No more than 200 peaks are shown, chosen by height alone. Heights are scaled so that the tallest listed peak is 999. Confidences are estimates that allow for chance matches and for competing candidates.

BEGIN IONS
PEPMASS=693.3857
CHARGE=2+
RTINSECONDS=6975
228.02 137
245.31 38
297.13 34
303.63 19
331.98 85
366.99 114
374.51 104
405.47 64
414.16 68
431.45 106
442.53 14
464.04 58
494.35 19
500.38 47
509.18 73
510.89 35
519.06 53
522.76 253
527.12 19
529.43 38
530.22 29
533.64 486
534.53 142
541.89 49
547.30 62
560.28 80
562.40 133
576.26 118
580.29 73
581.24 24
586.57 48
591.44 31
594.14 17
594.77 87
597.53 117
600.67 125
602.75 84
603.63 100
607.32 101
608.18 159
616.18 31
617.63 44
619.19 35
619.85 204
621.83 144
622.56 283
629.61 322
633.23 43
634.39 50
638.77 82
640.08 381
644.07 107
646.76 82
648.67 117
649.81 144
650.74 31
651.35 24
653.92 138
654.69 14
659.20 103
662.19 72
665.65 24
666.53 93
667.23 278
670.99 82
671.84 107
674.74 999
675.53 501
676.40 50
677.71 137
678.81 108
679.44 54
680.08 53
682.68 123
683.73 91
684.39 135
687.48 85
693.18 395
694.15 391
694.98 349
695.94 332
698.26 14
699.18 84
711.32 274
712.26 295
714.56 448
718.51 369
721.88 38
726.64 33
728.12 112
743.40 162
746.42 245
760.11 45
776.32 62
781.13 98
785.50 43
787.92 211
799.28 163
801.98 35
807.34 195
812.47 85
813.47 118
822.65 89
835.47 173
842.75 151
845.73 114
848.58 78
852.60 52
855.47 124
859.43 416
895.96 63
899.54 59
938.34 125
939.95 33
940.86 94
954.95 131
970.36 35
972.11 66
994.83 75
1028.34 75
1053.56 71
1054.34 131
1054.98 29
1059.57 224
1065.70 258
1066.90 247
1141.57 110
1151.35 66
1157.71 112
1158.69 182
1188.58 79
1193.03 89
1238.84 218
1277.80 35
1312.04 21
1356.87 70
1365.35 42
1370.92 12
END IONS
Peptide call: NIVSLLADEVNAK
Match confidence: very high
Also possible: nothing close
PTMs: none
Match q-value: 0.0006
From protein: Branched-chain amino acid ABC transporter substrate-binding protein (Defa_22120, A0ABQ0EA89)
Taxon: Desulfovibrio falkowii
Measured neutral mass: 1384.757 Da
Residues whose order the peaks leave open: N1-I2, S4-L5, V10-K13
Interpreted peaks:
* 228.02 = b2
* 431.45 = y4
* 509.18 = b5-H2O
* 560.28 = y5
* 684.39 = parent-H2O++
* 711.32 = b7
* 746.42 = y7
* 859.43 = y8
* 1059.57 = y10
* 1141.57 = y11-NH3
* 1158.69 = y11

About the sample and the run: The origin of the sample is Desulfovibrio falkowii. Sample details: strain: G11 (DSM 7057); material: cells; medium: heterotrophic (acetate/H2/CO2/sulphate); time: late exponential phase. Protease for the digest: trypsin. Precursors were fragmented using CID; instrument: LTQ Orbitrap. Fragment tolerance: 0.5 m/z.